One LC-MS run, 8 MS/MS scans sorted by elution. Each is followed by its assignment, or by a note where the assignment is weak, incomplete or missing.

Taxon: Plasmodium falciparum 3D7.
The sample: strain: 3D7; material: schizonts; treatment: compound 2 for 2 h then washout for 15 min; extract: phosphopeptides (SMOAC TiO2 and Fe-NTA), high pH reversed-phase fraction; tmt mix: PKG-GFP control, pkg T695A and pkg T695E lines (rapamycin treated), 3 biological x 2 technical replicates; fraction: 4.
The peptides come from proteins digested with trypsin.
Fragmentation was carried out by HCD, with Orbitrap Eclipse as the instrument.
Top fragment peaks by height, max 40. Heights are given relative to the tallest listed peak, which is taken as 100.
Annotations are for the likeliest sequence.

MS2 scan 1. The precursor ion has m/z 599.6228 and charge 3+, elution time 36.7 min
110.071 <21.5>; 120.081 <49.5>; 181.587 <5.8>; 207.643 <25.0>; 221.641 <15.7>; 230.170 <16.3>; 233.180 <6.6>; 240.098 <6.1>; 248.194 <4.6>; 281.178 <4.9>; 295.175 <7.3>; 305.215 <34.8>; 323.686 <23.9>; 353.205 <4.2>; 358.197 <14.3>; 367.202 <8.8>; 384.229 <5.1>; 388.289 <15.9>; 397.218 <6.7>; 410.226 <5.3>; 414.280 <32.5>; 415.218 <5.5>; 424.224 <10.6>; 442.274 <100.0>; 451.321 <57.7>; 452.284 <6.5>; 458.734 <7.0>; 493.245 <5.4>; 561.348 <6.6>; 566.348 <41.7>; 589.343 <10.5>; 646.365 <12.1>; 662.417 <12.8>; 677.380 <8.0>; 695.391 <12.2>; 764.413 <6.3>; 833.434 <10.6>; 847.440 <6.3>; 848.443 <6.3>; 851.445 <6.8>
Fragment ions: y1 +K[+304.2071] = 451.321 | y2 +D = 566.348 | y3 +E = 695.391 | b1 +[+304.2071]-H = 442.274 | b1++ = 221.641 | b2 +F = 589.343 | b2++ = 295.175 | b3 +G = 646.365 | b3++ = 323.686 | b4++ +S = 367.202 | b5 +N = 847.440 | b5++ = 424.224 | y3-H2O = 677.380 | y4-H2O = 764.413 | y5-H3PO4 = 851.445 | b4-H2O++ = 358.197 | b5-H2O++ = 415.218 | b6-H3PO4++ = 458.734 | a1 = 414.280 | a2 = 561.348 | imm H = 110.071 | imm F = 120.081 | cleaved tag = 305.215 | b5 M+1 = 848.443
Candidate: [+304.2071]-HFGSNS[+79.9663]SEDK[+304.2071] selected as M+1
Match confidence: possible
Not ruled out: [+304.2071]-HFGSNSS[+79.9663]EDK[+304.2071] selected as M+1 (possible)
Positional isomers that this scan does not fully resolve.

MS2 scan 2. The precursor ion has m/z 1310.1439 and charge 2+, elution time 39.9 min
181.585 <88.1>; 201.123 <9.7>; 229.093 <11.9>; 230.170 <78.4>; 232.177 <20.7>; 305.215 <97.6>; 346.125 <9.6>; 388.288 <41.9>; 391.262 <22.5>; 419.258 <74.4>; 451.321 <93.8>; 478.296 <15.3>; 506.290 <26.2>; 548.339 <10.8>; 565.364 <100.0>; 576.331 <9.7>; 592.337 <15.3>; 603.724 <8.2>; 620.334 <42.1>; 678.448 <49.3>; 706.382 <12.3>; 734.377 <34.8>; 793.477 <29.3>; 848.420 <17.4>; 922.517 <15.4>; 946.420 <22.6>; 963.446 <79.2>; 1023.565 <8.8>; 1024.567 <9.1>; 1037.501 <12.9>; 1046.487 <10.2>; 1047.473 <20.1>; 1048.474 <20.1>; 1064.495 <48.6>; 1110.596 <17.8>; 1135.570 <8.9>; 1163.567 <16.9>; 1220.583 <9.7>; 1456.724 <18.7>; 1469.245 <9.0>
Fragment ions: y1 +K[+304.2071] = 451.321 | y2 +N = 565.364 | y3 +I = 678.448 | y4 +D = 793.477 | y5 +E = 922.517 | y6 +T = 1023.565 | y7 +S = 1110.596 | b1 +[+304.2071]-N = 419.258 | b2 +S = 506.290 | b3 +N = 620.334 | b4 +N = 734.377 | b5 +N = 848.420 | b6 +D = 963.446 | b7 +T = 1064.495 | b8 +V = 1163.567 | b9 +G = 1220.583 | y2-NH3 = 548.339 | b6-NH3 = 946.420 | b7-H2O = 1046.487 | b7-NH3 = 1047.473 | a1 = 391.262 | a2 = 478.296 | a3 = 592.337 | a4 = 706.382 | a8 = 1135.570 | int(TV) = 201.123 | int(NN) = 229.093 | int(TED) = 346.125 | cleaved tag = 305.215 | y6 M+1 = 1024.567 | b7-NH3 M+1 = 1048.474
Candidate: [+304.2071]-NSNNNDTVGNSSSTEDINK[+304.2071] selected as M+1
Match confidence: probable
Not ruled out: [+304.2071]-NSNNNDTVGN[+0.9840]SSSTEDINK[+304.2071] (unlikely)
A deamidated peptide is hard to tell from a heavier isotope of the unmodified one.
Explained intensity: 77%
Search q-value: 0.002

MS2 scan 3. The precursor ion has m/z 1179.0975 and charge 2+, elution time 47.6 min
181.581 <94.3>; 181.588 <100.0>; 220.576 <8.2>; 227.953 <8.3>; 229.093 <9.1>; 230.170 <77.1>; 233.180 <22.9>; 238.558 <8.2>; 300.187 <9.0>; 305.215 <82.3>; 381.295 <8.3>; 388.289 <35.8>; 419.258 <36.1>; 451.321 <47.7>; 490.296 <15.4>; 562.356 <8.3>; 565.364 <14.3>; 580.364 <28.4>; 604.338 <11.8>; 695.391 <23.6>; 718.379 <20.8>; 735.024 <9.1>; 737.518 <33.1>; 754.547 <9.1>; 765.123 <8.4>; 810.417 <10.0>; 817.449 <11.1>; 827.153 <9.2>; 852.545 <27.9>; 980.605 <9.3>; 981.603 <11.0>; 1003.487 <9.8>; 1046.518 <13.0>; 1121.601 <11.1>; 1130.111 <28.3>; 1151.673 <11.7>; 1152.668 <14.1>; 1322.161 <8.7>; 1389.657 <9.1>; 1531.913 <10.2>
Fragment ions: y1 +K[+304.2071] = 451.321 | y2 +E = 580.364 | y3 +D = 695.391 | y4 +D = 810.417 | b1 +[+304.2071]-K[+304.2071] = 737.518 | b2 +D = 852.545 | b3 +Q = 980.605 | b5 +GN = 1151.673 | y2-H2O = 562.356 | cleaved tag = 305.215 | b3 M+1 = 981.603 | b5 M+1 = 1152.668
Candidate: [+304.2071]-K[+304.2071]DQGNES[+79.9663]VDDEK[+304.2071] selected as M+1
Match confidence: confident
Explained intensity: 33%
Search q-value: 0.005

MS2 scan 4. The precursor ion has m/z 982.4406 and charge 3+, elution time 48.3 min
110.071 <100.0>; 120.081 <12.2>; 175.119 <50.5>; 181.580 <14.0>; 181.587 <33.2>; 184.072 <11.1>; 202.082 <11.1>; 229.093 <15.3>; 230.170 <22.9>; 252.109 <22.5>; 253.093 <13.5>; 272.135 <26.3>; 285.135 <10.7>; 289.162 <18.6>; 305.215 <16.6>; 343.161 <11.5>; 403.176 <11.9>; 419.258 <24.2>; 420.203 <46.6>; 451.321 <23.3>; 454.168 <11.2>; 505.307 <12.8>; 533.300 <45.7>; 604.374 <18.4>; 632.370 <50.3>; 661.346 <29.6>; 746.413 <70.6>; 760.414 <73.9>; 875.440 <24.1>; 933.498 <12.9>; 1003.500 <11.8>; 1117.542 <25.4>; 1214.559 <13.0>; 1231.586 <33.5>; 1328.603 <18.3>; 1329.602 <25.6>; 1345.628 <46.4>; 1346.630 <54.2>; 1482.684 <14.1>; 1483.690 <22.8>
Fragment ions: y1 +R = 175.119 | y2 +N = 289.162 | y3 +M = 420.203 | y5 +QI = 661.346 | y6 +V = 760.414 | y7 +D = 875.440 | y8 +Q = 1003.500 | y9 +N = 1117.542 | y10 +N = 1231.586 | y11 +N = 1345.628 | y12 +H = 1482.684 | b1 +[+304.2071]-N = 419.258 | b2 +N = 533.300 | b3 +V = 632.370 | b4 +N = 746.413 | y2-NH3 = 272.135 | y3-NH3 = 403.176 | y10-NH3 = 1214.559 | a2 = 505.307 | a3 = 604.374 | int(SN-H2O) = 184.072 | int(SN) = 202.082 | int(NN) = 229.093 | int(HN) = 252.109 | int(FH) = 285.135 | int(QDV) = 343.161 | imm H = 110.071 | imm F = 120.081 | cleaved tag = 305.215 | y11 M+1 = 1346.630 | y12 M+1 = 1483.690
Candidate: [+304.2071]-NNVNS[+79.9663]SNSNFHNNNQDVQIMNR selected as M+1
Match confidence: unlikely
Not ruled out: [+304.2071]-NNVNSS[+79.9663]NSNFHNNNQDVQIMNR selected as M+1 (unlikely); [+304.2071]-NNVNSSNS[+79.9663]NFHNNNQDVQIMNR selected as M+1 (unlikely); [+304.2071]-NNVNSS[+79.9663]N[+0.9840]SNFHNNNQDVQIMNR (unlikely)

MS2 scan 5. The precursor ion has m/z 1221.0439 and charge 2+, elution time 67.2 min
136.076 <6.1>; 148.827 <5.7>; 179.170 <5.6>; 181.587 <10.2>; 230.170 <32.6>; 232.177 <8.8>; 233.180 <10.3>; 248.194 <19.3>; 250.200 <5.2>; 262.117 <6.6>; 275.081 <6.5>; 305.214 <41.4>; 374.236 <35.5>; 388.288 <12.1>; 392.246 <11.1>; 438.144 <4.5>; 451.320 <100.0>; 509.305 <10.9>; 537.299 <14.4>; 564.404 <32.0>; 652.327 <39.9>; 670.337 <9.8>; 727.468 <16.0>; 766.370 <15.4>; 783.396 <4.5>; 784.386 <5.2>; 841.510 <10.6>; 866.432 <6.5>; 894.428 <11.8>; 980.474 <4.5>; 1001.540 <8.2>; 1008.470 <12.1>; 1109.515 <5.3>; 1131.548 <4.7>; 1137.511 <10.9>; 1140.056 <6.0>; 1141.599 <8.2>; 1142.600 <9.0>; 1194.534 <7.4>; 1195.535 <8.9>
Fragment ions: y1 +K[+304.2071] = 451.320 | y2 +I = 564.404 | y3 +Y = 727.468 | y4 +N = 841.510 | y5 +C[+57.0215] = 1001.540 | y6-NH3 = 1131.548 | y7-CH4SO = 1141.599 | b2-H3PO4 = 537.299 | b3-H3PO4 = 652.327 | b4-H3PO4 = 766.370 | b5-H3PO4 = 894.428 | b6-H3PO4 = 1008.470 | b7-H3PO4 = 1137.511 | b8-H3PO4 = 1194.534 | int(C[+57.0215]N) = 275.081 | int(C[+57.0215]NY) = 438.144 | imm Y = 136.076 | cleaved tag = 305.214 | y7-CH4SO M+1 = 1142.600 | b8-H3PO4 M+1 = 1195.535
Candidate: [+304.2071]-S[+79.9663]YDNQNEGM[+15.9949]C[+57.0215]NYIK[+304.2071] selected as M+1
Match confidence: likely

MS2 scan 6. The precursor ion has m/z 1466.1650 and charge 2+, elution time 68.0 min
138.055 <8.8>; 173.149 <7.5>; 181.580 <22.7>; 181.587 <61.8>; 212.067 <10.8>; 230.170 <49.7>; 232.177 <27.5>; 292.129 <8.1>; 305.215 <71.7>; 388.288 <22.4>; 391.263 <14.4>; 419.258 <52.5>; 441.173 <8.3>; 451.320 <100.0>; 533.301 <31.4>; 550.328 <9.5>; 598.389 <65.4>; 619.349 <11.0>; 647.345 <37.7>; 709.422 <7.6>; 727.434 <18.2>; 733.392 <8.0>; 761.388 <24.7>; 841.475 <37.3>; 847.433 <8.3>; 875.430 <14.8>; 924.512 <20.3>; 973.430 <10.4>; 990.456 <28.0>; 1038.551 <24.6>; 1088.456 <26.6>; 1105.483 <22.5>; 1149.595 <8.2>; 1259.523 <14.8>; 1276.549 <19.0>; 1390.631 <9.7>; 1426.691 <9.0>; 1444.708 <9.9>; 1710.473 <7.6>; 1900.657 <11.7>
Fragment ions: y1 +K[+304.2071] = 451.320 | y2 +F = 598.389 | y3 +E = 727.434 | y4 +N = 841.475 | b1 +[+304.2071]-N = 419.258 | b2 +N = 533.301 | b3 +N = 647.345 | b4 +N = 761.388 | b5 +N = 875.430 | b6 +D = 990.456 | b7 +D = 1105.483 | b9 +GN = 1276.549 | y3-H2O = 709.422 | y5-H3PO4 = 924.512 | y6-H3PO4 = 1038.551 | b6-NH3 = 973.430 | b7-NH3 = 1088.456 | b9-NH3 = 1259.523 | a1 = 391.263 | a3 = 619.349 | a4 = 733.392 | a5 = 847.433 | int(YQ) = 292.129 | cleaved tag = 305.215
Candidate: [+304.2071]-NNNNNDDGNINYQNT[+79.9663]NEFK[+304.2071] selected as M+1
Match confidence: confident
Explained intensity: 70%

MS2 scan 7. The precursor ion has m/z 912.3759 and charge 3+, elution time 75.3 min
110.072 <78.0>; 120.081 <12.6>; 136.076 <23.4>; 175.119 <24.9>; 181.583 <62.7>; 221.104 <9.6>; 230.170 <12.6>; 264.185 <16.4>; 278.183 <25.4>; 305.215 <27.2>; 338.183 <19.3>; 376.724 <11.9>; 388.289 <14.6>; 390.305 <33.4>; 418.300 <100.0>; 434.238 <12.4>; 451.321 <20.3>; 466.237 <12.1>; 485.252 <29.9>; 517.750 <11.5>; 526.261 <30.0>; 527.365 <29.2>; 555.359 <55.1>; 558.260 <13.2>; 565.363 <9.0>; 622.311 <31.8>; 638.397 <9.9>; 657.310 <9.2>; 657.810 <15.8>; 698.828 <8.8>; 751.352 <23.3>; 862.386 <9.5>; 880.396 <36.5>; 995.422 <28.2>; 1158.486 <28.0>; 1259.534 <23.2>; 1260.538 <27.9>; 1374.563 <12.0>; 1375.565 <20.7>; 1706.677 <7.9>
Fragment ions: y1 +R = 175.119 | y2 +Y = 338.183 | y3 +F = 485.252 | y4 +H = 622.311 | y5 +E = 751.352 | y6 +E = 880.396 | y7 +D = 995.422 | y8 +Y = 1158.486 | y9 +T = 1259.534 | y10 +D = 1374.563 | b1 +[+304.2071]-L = 418.300 | b2 +H = 555.359 | b2++ = 278.183 | b5++ +M[+15.9949]ND = 466.237 | y6-H2O = 862.386 | b3-CH4SO = 638.397 | b7-H3PO4++ = 558.260 | a1 = 390.305 | a2 = 527.365 | imm H = 110.072 | imm F = 120.081 | imm Y = 136.076 | cleaved tag = 305.215 | y9 M+1 = 1260.538 | y10 M+1 = 1375.565
Candidate: [+304.2071]-LHM[+15.9949]NDS[+79.9663]DFDTYDEEHFYR selected as M+1
Match confidence: confident
Explained intensity: 74%
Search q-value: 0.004

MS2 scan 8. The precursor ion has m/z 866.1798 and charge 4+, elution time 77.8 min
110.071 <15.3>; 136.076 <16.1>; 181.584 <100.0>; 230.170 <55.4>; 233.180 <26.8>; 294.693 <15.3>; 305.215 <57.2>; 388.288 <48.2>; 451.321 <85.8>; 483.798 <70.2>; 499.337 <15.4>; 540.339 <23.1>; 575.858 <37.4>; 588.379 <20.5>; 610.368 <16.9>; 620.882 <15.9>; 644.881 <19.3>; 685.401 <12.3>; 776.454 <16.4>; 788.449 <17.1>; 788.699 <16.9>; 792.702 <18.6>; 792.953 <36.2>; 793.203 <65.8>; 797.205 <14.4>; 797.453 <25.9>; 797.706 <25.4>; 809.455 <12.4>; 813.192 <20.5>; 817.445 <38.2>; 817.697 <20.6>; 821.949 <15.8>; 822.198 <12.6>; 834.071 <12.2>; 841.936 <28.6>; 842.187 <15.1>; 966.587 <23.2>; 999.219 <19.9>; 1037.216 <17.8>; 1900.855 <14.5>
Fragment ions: y1 +K[+304.2071] = 451.321 | y3++ +NK[+304.2071] = 499.337 | y5++ +NE = 620.882 | y6++ +E = 685.401 | b3 +[+304.2071]-K[+304.2071]ND = 966.587 | b3++ = 483.798 | b4++ +L = 540.339 | b5++ +A = 575.858 | y8-H3PO4++ = 776.454 | b6-H3PO4++ = 610.368 | cleaved tag = 305.215
Candidate: [+304.2071]-K[+304.2071]NDLAS[+79.9663]S[+79.9663]VNDS[+79.9663]IENENK[+304.2071]K[+304.2071]
Match confidence: confident
Explained intensity: 33%
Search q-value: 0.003